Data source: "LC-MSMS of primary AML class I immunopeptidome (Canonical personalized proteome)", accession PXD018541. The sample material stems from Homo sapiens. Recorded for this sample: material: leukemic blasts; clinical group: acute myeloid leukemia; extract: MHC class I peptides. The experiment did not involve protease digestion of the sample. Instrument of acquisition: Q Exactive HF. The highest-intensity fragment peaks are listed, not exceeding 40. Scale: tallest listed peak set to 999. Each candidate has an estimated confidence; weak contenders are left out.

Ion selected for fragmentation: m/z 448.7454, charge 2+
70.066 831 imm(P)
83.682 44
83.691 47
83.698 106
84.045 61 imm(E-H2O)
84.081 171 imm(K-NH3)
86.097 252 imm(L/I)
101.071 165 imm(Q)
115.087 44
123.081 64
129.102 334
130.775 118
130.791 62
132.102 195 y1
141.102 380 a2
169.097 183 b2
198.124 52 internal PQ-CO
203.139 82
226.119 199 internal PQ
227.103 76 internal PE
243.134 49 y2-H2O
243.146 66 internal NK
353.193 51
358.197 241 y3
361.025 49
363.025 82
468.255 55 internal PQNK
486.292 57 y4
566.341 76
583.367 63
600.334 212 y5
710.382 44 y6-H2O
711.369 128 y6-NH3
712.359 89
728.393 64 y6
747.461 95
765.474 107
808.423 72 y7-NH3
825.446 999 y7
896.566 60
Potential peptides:
#1 APQNKPEL, 99%
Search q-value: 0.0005; Protein: Protein FAM107B (FAM107B, Q9H098); Protein positions: 46-53; Observed mass: 895.476 Da; Stretches of unproven order: P6-E7